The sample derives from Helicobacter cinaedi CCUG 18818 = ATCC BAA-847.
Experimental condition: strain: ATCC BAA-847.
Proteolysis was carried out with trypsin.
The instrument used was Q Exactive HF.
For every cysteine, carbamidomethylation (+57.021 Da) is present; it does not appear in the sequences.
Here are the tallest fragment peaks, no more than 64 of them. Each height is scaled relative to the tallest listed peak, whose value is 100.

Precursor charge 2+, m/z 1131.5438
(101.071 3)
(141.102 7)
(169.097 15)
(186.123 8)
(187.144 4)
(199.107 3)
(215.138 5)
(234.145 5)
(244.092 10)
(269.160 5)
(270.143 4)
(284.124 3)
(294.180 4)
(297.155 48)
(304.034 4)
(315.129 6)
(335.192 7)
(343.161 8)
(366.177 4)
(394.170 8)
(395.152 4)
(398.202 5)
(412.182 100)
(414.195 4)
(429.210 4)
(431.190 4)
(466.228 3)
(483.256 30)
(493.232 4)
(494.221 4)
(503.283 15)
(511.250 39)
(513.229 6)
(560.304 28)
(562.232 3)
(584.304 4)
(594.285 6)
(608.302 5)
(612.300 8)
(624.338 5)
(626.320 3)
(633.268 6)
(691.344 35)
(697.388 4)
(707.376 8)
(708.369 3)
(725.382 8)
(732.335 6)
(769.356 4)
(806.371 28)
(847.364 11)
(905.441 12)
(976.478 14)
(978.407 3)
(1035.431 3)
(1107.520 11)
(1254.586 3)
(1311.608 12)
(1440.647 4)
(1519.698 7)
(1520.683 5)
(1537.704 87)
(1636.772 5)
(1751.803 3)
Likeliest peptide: ITPAQDVPEGFMAVDMGPATSK (confidence 0.99)
Theoretical neutral mass: 2261.0708 Da | Error: +1.0 ppm | Matched intensity: 81% | Cleavages seen: 16 of 21 | Source protein: Phosphoglycerate kinase (pgk, A0AAI8MM31) | Position in protein: 289-310 | Species: Helicobacter cinaedi | Measured neutral mass: 2261.073 Da
Assigned peaks: immonium Q = 101.071, int PA-CO = 141.102, int PA = 169.097, a2 = 187.144, int TP = 199.107, b2 = 215.138, y2 = 234.145, int QD = 244.092, int TPA = 270.143, int PEG = 284.124, b3-H2O = 294.180, int PAQ = 297.155, int AQD = 315.129, y3 = 335.192, int QDV = 343.161, int TPAQ = 398.202, int PAQD = 412.182, int PEGF = 431.190, y5 = 503.283, int PAQDV = 511.250, y6 = 560.304, int PEGFM = 562.232, b6-H2O = 608.302, b6 = 626.320, int PEGFMA = 633.268, y7 = 691.344, a7 = 697.388, b7-H2O = 707.376, b7 = 725.382, y15++ = 769.356, y8 = 806.371, y9 = 905.441, y10 = 976.478, y11 = 1107.520, y12 = 1254.586, y13 = 1311.608, y14 = 1440.647, y15-H2O = 1519.698, y15-NH3 = 1520.683, y15 = 1537.704, y16 = 1636.772, y17 = 1751.803